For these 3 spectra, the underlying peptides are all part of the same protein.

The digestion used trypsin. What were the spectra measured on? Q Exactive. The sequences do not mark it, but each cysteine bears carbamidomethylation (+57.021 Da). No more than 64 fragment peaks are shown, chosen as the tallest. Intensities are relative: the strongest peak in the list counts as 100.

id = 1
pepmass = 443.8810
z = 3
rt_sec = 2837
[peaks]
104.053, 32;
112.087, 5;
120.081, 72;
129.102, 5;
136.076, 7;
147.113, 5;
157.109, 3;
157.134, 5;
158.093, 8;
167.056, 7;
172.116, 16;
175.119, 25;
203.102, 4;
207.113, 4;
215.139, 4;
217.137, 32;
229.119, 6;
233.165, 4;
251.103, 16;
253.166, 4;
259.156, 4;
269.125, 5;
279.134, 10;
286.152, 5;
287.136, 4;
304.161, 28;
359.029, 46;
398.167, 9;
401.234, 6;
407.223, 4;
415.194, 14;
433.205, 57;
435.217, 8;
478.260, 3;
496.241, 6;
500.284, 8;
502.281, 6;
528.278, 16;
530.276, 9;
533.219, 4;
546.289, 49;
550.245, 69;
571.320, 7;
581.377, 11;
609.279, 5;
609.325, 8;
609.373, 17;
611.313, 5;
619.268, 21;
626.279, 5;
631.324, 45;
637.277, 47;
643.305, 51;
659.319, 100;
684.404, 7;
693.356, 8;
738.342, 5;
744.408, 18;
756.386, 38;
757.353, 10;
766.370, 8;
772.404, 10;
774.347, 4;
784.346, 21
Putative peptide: RFMDSFIEER
Probability correct: 99%
Could also be: nothing close
Assignments:
104.053: imm(M)
112.087: imm(R-NH3)
120.081: imm(F)
157.109: y1-H2O
158.093: y1-NH3
175.119: y1
286.152: y2-H2O
287.136: y2-NH3
304.161: y2
407.223: a3
415.194: y3-H2O
433.205: y3
435.217: b3
528.278: y4-H2O
533.219: b4-NH3
546.289: y4
550.245: b4
609.279: a5
619.268: b5-H2O
637.277: b5
693.356: y5
784.346: b6

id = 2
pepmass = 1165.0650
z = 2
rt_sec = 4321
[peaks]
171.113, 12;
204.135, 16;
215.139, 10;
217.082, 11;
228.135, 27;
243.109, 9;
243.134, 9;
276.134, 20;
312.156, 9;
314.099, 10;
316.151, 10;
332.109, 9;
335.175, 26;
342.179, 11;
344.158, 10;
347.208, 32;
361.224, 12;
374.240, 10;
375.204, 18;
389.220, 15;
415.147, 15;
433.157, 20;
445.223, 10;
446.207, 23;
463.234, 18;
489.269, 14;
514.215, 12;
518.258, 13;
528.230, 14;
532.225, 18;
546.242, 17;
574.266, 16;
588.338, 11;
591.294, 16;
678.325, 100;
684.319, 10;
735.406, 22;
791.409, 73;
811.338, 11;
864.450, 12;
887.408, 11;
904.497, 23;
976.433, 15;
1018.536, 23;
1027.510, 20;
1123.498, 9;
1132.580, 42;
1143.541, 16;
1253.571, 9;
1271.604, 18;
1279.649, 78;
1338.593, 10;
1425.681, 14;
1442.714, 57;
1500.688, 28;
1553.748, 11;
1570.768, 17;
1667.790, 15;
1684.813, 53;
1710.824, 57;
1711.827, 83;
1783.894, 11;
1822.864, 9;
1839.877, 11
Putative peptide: ITDSEVNQYFNNILSQQMGK
Probability correct: 99%
Could also be: nothing close
Assignments:
204.135: y2
215.139: b2
217.082: int(TD)
243.109: int(NQ)
312.156: b3-H2O
314.099: int(DSE-H2O)
316.151: int(SEV)
332.109: int(DSE)
335.175: y3
342.179: int(VNQ)
344.158: int(SQQ)
433.157: int(TDSE)
445.223: y4-H2O
446.207: y4-NH3
463.234: y4
528.230: b5-H2O
546.242: b5
574.266: y5-NH3
591.294: y5
678.325: y6
791.409: y7
887.408: b8
904.497: y8
1018.536: y9
1132.580: y10
1279.649: y11
1425.681: y12-NH3
1442.714: y12
1553.748: y13-NH3
1570.768: y13
1667.790: y14-NH3
1684.813: y14
1783.894: y15
Further peaks fit a co-eluting peptide: VAGFIEPITEQDYEFVDNIK (2+), giving b2 171.113, b3 228.135, y3 374.240, b4 375.204, y4 489.269, y5 588.338, y6 735.406, y7 864.450, y8 1027.510, y12 1500.688, y14 1710.824, y15 1839.877

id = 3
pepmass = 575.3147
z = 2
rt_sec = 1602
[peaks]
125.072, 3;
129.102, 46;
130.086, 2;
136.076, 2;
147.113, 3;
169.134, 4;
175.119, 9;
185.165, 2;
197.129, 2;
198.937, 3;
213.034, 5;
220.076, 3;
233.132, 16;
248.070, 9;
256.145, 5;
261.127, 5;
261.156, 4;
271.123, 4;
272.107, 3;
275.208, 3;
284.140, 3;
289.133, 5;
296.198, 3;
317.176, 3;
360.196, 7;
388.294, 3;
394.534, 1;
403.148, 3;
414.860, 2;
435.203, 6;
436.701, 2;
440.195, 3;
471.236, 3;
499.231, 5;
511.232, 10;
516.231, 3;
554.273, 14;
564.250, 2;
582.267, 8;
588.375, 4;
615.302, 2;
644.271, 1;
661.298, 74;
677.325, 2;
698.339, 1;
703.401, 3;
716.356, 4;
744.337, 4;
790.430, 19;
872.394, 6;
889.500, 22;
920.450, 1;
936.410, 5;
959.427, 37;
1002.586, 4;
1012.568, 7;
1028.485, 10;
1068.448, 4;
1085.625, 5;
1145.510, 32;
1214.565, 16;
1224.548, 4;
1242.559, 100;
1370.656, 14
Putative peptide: M[Oxidation]LVSDAELKK
Probability correct: 99%
Could also be: nothing close
Assignments:
129.102: y1-H2O
130.086: y1-NH3
147.113: y1
197.129: b2-CH4SO
233.132: a2
261.127: b2
275.208: y2
296.198: b3-CH4SO
360.196: b3
388.294: y3
588.375: y5
698.339: b7-CH4SO
703.401: y6
790.430: y7
889.500: y8
1002.586: y9

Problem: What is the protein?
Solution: Basic membrane protein (tpn39b, A0A0B7GTT8, Treponema phagedenis).

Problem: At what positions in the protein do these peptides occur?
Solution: RFMDSFIEER (65-74), ITDSEVNQYFNNILSQQMGK (87-106), MLVSDAELKK (348-357).

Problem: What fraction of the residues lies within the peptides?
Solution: A total of 40 of 361 residues (11%).